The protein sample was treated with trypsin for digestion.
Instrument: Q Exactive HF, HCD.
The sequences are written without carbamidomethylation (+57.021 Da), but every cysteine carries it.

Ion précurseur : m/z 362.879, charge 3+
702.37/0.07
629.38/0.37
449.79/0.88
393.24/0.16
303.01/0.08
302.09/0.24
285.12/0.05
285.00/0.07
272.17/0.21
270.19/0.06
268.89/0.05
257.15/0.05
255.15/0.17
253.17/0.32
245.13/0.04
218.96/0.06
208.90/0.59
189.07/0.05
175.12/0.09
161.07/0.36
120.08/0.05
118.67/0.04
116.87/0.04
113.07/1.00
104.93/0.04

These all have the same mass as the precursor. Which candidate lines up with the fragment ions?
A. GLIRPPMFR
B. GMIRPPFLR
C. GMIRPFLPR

Candidate C.

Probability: 99%
Fragment annotation:
175.12	y1 +R
272.17	y2 +P
629.38	y5 +PFL
393.24	y6²⁺ +R
449.79	y7²⁺ +I
189.07	b2 +GM
702.37	b6
255.15	y2-NH3
161.07	a2
245.13	int(MI)
270.19	int(IR)
120.08	imm. F